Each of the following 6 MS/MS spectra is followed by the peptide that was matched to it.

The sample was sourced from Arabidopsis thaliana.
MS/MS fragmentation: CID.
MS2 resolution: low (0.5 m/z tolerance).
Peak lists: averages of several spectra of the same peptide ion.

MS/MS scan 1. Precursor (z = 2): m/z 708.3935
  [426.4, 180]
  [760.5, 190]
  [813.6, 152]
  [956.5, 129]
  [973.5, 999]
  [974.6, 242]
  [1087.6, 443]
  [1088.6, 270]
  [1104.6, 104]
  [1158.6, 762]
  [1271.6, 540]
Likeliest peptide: (itraq4)-LADC(cam)VGLTLGPR, probable
Matched intensity: 55%; Backbone bonds with an ion: 4 of 11
Fragment ions: 1087.6 is y10, 1158.6 is y11 +A, 760.5 is b6, 974.6 is b8 +LT, 426.4 is b3-H2O, 956.5 is b8-H2O, 1088.6 is y10 M+1

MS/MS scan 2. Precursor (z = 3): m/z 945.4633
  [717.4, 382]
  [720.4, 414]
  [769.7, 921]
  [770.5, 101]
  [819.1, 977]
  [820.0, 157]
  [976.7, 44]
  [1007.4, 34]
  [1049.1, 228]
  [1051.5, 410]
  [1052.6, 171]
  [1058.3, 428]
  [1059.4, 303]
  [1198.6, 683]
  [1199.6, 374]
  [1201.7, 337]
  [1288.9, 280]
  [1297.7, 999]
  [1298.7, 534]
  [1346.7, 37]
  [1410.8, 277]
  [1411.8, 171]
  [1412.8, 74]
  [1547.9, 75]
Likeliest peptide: (itraq4)-ITGDDAPGETWHIVFTTEGEVPYR, probable
Matched intensity: 87%; Backbone bonds with an ion: 8 of 23
Fragment ions: 720.4 is y6, 1051.5 is y9 +TTE, 1198.6 is y10 +F, 1297.7 is y11 +V, 1410.8 is y12 +I, 1547.9 is y13 +H, 1288.9 is y23++, 717.4 is b6, 769.7 is b13++, 819.1 is b14++ +V, 1058.3 is b18++, 1049.1 is b18-H2O++, 1052.6 is y9 M+1, 1199.6 is y10 M+1, 1298.7 is y11 M+1, 1411.8 is y12 M+1

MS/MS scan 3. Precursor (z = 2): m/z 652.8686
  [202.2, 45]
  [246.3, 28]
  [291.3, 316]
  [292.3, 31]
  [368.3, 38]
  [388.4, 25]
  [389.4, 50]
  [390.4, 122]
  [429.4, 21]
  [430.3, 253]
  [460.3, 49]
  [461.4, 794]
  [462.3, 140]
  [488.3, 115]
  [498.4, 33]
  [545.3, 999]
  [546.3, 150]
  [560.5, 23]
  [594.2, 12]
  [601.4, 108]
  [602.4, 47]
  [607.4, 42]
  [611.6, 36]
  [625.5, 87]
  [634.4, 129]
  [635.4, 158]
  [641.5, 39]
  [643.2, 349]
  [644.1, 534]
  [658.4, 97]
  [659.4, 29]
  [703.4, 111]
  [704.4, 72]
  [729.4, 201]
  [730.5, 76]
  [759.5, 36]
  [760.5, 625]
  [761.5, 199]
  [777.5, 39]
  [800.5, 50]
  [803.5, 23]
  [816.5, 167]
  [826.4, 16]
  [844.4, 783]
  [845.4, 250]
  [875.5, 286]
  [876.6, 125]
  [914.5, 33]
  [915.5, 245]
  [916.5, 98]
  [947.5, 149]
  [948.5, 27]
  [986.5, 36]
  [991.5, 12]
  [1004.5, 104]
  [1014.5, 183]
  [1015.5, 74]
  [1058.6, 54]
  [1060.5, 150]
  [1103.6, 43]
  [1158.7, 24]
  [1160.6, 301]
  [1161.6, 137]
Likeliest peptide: (itraq4)-GVEDLADAVK(itraq4), secure
Matched intensity: 72%; Backbone bonds with an ion: 9 of 9
Fragment ions: 291.3 is y1 +K(itraq4), 390.4 is y2 +V, 461.4 is y3 +A, 760.5 is y6 +LAD, 875.5 is y7 +D, 1004.5 is y8 +E, 1103.6 is y9 +V, 202.2 is b1 +(itraq4)-G, 430.3 is b3 +VE, 545.3 is b4 +D, 658.4 is b5 +L, 729.4 is b6 +A, 844.4 is b7 +D, 915.5 is b8 +A, 1014.5 is b9 +V, 826.4 is b7-H2O, 816.5 is a7, 644.1 is parent-H2O++, 462.3 is y3 M+1, 546.3 is b4 M+1, 659.4 is b5 M+1, 730.5 is b6 M+1, 761.5 is y6 M+1, 845.4 is b7 M+1, 876.6 is y7 M+1, 916.5 is b8 M+1, 1015.5 is b9 M+1

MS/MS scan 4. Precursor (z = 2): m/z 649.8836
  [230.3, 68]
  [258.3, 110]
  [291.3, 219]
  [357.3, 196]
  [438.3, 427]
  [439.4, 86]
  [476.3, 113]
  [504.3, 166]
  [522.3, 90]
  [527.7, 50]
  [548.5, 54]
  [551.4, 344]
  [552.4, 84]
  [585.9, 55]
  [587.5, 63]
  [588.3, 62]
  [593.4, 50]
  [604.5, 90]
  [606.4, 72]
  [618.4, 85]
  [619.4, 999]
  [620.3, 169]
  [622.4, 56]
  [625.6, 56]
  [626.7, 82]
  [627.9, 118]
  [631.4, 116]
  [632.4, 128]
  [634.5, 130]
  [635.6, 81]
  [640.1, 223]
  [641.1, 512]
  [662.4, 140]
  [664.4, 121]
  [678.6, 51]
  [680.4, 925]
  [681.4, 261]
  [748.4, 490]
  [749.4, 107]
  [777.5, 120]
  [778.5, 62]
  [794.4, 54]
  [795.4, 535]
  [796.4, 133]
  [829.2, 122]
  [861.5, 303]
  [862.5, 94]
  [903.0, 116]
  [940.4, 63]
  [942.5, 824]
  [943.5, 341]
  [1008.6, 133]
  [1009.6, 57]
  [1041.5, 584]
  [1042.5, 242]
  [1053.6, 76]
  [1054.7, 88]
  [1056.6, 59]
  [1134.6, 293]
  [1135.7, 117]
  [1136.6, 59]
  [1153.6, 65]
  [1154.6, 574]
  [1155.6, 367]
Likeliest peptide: (itraq4)-LVFDEIFK(itraq4), secure
Matched intensity: 69%; Backbone bonds with an ion: 7 of 7
Fragment ions: 291.3 is y1 +K(itraq4), 438.3 is y2 +F, 551.4 is y3 +I, 680.4 is y4 +E, 795.4 is y5 +D, 942.5 is y6 +F, 1041.5 is y7 +V, 258.3 is b1 +(itraq4)-L, 357.3 is b2 +V, 504.3 is b3 +F, 619.4 is b4 +D, 748.4 is b5 +E, 861.5 is b6 +I, 1008.6 is b7 +F, 662.4 is y4-H2O, 777.5 is y5-H2O, 230.3 is a1, 476.3 is a3, 641.1 is parent-H2O++, 439.4 is y2 M+1, 552.4 is y3 M+1, 620.3 is b4 M+1, 681.4 is y4 M+1, 749.4 is b5 M+1, 796.4 is y5 M+1, 862.5 is b6 M+1, 943.5 is y6 M+1, 1009.6 is b7 M+1, 1042.5 is y7 M+1

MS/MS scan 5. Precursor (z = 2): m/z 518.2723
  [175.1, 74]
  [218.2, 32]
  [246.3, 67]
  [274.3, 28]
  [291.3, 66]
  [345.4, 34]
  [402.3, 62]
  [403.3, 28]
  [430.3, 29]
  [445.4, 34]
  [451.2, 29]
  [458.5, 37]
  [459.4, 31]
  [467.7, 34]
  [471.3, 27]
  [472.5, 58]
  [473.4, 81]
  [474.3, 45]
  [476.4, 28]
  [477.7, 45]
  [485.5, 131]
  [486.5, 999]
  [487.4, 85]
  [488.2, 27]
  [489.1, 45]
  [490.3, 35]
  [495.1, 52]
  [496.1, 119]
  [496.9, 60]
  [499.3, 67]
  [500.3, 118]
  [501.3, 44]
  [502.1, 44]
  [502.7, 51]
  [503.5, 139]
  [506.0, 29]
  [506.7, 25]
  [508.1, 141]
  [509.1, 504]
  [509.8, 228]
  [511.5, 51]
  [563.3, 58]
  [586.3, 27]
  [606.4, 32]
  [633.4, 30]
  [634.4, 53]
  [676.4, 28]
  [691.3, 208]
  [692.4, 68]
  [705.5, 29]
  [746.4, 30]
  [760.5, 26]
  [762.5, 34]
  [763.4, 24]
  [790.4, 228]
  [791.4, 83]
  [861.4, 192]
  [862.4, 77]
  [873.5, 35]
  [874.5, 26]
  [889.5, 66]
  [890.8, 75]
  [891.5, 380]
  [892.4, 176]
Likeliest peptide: (itraq4)-TVGAC(cam)LDR, secure
Matched intensity: 33%; Backbone bonds with an ion: 7 of 7
Fragment ions: 175.1 is y1 +R, 403.3 is y3 +LD, 563.3 is y4 +C(cam), 634.4 is y5 +A, 691.3 is y6 +G, 790.4 is y7 +V, 246.3 is b1 +(itraq4)-T, 345.4 is b2 +V, 402.3 is b3 +G, 473.4 is b4 +A, 633.4 is b5 +C(cam), 746.4 is b6 +L, 861.4 is b7 +D, 218.2 is a1, 509.1 is parent-H2O++, 692.4 is y6 M+1, 791.4 is y7 M+1, 862.4 is b7 M+1

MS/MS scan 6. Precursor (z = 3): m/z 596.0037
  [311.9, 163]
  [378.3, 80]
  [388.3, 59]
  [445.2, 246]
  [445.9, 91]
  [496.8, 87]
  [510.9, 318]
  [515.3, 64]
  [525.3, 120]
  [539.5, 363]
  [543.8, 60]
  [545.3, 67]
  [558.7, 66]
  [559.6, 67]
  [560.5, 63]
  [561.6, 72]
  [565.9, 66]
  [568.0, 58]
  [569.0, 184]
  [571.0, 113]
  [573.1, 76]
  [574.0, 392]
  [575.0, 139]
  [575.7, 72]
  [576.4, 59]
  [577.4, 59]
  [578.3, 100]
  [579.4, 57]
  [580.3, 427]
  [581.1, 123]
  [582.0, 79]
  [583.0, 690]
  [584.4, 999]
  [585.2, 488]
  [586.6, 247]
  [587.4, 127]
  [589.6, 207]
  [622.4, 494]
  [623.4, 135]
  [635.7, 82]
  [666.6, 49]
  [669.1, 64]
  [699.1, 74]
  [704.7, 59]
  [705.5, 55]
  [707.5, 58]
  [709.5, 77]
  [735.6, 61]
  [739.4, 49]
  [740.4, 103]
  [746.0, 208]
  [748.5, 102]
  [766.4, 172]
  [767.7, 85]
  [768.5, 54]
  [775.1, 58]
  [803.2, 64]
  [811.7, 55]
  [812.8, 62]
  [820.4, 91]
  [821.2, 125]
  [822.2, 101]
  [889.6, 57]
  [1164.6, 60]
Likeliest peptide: (itraq4)-K(itraq4)VLMEMGSPFSK(itraq4), secure
Matched intensity: 38%; Backbone bonds with an ion: 8 of 11
Fragment ions: 378.3 is y2 +SK(itraq4), 525.3 is y3 +F, 622.4 is y4 +P, 311.9 is y4++, 709.5 is y5 +S, 766.4 is y6 +G, 635.7 is y10++, 889.6 is b5, 445.2 is b5++, 510.9 is b6++ +M, 539.5 is b7++ +G, 1164.6 is b8 +S, 583.0 is b8++, 748.5 is b11++ +PFS, 574.0 is b8-H2O++, 623.4 is y4 M+1